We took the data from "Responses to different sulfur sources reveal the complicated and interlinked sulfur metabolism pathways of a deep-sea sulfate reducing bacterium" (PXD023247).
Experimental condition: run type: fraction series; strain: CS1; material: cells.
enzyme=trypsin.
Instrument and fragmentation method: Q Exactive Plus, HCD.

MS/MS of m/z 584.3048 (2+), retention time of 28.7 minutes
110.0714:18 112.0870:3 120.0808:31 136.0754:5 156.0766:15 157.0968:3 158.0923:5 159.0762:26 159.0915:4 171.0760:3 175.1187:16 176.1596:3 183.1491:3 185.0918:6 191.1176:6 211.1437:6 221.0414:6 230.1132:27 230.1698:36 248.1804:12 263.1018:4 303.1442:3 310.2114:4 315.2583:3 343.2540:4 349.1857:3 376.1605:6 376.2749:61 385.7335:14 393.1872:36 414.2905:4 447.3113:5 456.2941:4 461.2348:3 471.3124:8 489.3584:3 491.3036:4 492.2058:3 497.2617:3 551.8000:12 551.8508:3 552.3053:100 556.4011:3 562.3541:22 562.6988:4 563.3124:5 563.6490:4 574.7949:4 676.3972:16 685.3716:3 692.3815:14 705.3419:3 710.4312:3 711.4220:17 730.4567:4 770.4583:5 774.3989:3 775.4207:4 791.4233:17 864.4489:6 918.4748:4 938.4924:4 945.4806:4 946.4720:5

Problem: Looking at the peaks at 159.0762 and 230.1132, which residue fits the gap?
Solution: For a gap of 71.0370, the match is alanine (A), with residue mass 71.0371.

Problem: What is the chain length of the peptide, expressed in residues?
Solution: Number of residues: 8.

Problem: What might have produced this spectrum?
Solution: TGAFDNWK[TMT6plex] (prob. 0.99)

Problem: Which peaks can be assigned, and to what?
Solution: 120.0808 is immonium F, 159.0762 is b2, 159.0915 is immonium W, 230.1132 is b3, 230.1698 is cleaved tag, 376.2749 is y1, 461.2348 is y5-NH3++, 492.2058 is b5, 562.3541 is y2, 676.3972 is y3, 774.3989 is y4-NH3, 791.4233 is y4, 938.4924 is y5

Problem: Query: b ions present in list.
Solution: b2, b3 and b5.

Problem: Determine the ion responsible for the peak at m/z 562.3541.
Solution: What appears at m/z 562.3541 is y2, namely the last 2 residues (WK), charge 1+.